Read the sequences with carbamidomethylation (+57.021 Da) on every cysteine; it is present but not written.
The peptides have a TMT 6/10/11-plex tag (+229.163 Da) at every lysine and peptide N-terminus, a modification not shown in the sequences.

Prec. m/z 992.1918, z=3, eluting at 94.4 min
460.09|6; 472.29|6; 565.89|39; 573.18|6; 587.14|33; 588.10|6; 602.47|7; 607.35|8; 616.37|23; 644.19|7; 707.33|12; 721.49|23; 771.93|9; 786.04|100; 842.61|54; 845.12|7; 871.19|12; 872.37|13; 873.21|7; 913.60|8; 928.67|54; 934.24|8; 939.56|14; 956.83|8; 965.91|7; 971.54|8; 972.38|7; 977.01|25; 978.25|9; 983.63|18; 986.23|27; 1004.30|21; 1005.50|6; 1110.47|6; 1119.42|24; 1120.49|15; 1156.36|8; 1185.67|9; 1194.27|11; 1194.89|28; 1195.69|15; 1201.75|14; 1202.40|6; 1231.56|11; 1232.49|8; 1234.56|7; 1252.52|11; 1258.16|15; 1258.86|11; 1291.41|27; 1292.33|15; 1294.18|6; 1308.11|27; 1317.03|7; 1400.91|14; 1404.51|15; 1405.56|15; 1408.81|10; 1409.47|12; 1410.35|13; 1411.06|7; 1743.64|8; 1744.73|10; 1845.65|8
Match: LEDKGETPLELGDDCSLALVWR
Estimated confidence: 99%
Modified residues: only the fixed ones | Elemental formula: C125[13C]8H214N30[15N]2O42S | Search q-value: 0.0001 | From protein: Ubiquitin carboxyl-terminal hydrolase 19 (Usp19, Q3UJD6) | Organism: Mus musculus | Observed mass: 2973.554 Da | Order not shown by the fragments: K4-E6, P8-L9, C15-L17, V20-W21
Ions assigned: b10++ = 786.04 | b13++ = 928.67 | b11++ = 842.61 | b6++ = 565.89 | b3 = 587.14 | y19++ = 1194.89 | y11 = 1291.41 | b14-H2O++ = 977.01 | y9 = 1119.42 | b9++ = 721.49 | b7++ = 616.37 | y8 = 1004.30 | y12 M+1 = 1405.56 | y9 M+1 = 1120.49 | y12 = 1404.51 | b19++ = 1258.16 | y11 M+1 = 1292.33 | b21++ = 1400.91 | b18++ = 1201.75 | y15++ = 872.37 | b12++ = 871.19 | y20++ = 1252.52 | b7 = 1231.56 | y15 M+1 = 1744.73 | y19-H2O++ = 1185.67 | b7 M+1 = 1232.49 | y15 = 1743.64 | y10 = 1234.56 | y5 = 644.19 | y21++ = 1317.03 | y8 M+1 = 1005.50 | y4 = 573.18 | b3 M+1 = 588.10 | b2 = 472.29 | y3 = 460.09

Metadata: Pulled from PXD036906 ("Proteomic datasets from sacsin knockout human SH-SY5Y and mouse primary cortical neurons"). Sample origin: Mus musculus. Proteolysis was carried out with trypsin. Fragmentation = CID. Low-resolution MS/MS; allow 0.5 m/z on fragment masses.